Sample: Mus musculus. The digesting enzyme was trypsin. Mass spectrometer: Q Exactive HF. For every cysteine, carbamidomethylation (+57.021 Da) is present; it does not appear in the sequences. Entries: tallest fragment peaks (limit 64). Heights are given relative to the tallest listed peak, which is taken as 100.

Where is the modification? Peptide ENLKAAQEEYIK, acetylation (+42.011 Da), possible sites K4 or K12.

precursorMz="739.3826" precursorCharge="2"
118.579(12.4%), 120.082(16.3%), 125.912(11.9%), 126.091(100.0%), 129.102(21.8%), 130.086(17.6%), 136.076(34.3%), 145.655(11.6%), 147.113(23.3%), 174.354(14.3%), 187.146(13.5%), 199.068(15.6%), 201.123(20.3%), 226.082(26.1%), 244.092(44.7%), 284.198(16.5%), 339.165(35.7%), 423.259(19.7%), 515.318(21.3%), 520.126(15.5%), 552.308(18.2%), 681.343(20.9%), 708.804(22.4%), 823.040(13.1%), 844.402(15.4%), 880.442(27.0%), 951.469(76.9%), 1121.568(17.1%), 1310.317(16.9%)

The modified residue is K4: ENLK[Acetyl]AAQEEYIK. y1 at 147.113, y7 at 880.442 and y8 at 951.469 can be matched with the modification on K4, but not with it on K12.

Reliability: 99%
Peak annotations:
126.091: K(ac)-NH3 immonium
129.102: y1-H2O
130.086: y1-NH3
136.076: Y immonium
147.113: y1
226.082: b2-H2O
244.092: b2
284.198: int LK[Acetyl]
339.165: b3-H2O
423.259: y3
552.308: y4
681.343: y5
880.442: y7
951.469: y8
1121.568: y9